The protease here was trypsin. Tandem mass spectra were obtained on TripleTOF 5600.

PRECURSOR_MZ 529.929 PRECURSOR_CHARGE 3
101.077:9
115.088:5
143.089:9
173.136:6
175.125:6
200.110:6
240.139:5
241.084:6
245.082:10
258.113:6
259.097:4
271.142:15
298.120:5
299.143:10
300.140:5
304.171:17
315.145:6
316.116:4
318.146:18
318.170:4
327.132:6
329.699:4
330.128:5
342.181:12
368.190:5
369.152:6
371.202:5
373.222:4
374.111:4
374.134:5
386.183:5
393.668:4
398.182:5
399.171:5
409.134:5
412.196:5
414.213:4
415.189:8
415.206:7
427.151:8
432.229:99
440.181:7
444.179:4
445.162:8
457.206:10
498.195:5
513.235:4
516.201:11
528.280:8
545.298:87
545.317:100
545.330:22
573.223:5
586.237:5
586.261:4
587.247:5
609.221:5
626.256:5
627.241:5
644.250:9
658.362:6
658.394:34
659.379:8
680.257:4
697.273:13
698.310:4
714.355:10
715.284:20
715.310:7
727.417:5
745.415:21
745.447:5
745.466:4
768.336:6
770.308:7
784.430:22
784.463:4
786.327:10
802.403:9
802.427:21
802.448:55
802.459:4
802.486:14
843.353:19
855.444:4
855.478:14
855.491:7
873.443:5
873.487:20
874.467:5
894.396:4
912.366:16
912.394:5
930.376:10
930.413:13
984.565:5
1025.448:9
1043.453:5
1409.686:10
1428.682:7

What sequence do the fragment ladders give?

Neutral mass 1586.765 Da (precursor m/z 529.929, 3+).

Beginning at water plus a proton (19.018), read the y ions from the C-terminus:
y1 175.125: +156.107 = R
y2 304.171: +129.046 = E
y3 432.229: +128.058 = Q
y4 545.298: +113.069 = L/I
y5 658.394: +113.096 = L/I
y6 745.415: +87.021 = S
y7 802.448: +57.033 = G
y8 873.487: +71.039 = A
Between the last y ion and the whole peptide (MH+): 714.29 = a gap, not read here

b series, reading in from the N-terminus, initial value a proton (1.007):
b? 271.142: +270.135 = a gap that fits N + R (order open)
b? 342.181: +71.039 = A
b? 457.206: +115.025 = D
b? 586.237: +129.031 = E
b? 715.284: +129.047 = E
b? 786.327: +71.043 = A
b? 843.353: +57.026 = G
b? 930.376: +87.023 = S
b? 1043.453: +113.077 = L/I

Result: [270.135]ADEEAGSLLQER, incomplete where a mass is shown. L stands for leucine or isoleucine, which have the same mass.

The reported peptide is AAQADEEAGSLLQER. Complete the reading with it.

270.135 Da is AAQ, whose residues add up to 270.133.
The whole peptide comes to 1586.754 Da, against 1586.765 measured.

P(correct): 99%
Peak identities: 175.125: y1; 304.171: y2; 432.229: y3; 545.298: y4; 658.394: y5; 329.699: y5^2; 745.415: y6; 373.222: y6^2; 802.448: y7; 873.487: y8; 271.142: b3; 342.181: b4; 457.206: b5; 586.237: b6; 715.284: b7; 786.327: b8; 843.353: b9; 930.376: b10; 1043.453: b11; 414.213: y3-18; 415.189: y3-17; 528.280: y4-17; 727.417: y6-18; 784.430: y7-18; 855.478: y8-18; 1428.682: y13-17; 714.355: y13-18^2; 440.181: b5-17; 697.273: b7-18; 768.336: b8-18; 912.366: b10-18; 1025.448: b11-18; 115.088: a2; 241.084: internal-EE-18; 245.082: internal-DE; 258.113: internal-QE; 259.097: internal-EE; 316.116: internal-ADE; 330.128: internal-EEA; 444.179: internal-QADE; 445.162: internal-ADEE